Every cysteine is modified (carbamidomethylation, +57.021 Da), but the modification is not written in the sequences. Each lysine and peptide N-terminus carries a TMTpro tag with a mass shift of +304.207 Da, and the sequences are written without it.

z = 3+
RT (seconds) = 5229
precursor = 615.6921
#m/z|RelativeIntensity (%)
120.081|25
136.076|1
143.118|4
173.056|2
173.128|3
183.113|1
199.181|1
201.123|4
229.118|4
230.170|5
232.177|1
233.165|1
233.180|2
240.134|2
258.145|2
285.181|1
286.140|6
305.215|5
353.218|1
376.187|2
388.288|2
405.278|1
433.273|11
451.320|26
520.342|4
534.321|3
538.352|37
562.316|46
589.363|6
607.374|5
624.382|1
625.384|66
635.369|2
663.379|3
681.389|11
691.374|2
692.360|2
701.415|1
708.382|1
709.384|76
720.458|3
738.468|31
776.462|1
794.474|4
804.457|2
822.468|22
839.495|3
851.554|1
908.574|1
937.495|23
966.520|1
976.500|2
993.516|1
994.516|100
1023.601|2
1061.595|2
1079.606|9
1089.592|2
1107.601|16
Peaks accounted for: 994.52 = b(6), 709.38 = b(3), 625.38 = y(3), 562.32 = b(2), 538.35 = y(2), 738.47 = y(4), 451.32 = y(1), 120.08 = immonium F, 937.50 = b(5), 822.47 = b(4), 1107.60 = b(7), 433.27 = b(1), 681.39 = a(3), 1079.61 = a(7), 286.14 = internal IDG, 305.22 = whole tag, 607.37 = y(3)-18, 229.12 = internal ID, 794.47 = a(4), 520.34 = y(2)-18, 201.12 = internal LS, 720.46 = y(4)-18, 534.32 = a(2), 173.13 = internal LS-28, 376.19 = internal FID, 691.37 = b(3)-18, 692.36 = b(3)-17, 1089.59 = b(7)-18, 804.46 = b(4)-18, 1023.60 = y(7), 173.06 = internal DG, 976.50 = b(6)-18, 908.57 = y(6), 966.52 = a(6), 405.28 = a(1), 183.11 = internal LS-18, 851.55 = y(5)
Ranked matches: {"QEFIDGILSSK": "99%"}
Elemental formula: C71[13C]14H139N15[15N]4O25 | Monoisotopic mass: 1844.0541 Da | Precursor error: +0.2 ppm | Share of listed intensity explained: 92% | Cleavages seen: 10 of 10 | Precursor neutral mass: 1844.054 Da

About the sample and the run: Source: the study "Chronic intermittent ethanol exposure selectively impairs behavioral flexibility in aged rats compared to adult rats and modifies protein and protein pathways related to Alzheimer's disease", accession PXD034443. The biological material was derived from Rattus norvegicus. Protease used: trypsin. MS instrument: Q Exactive HF.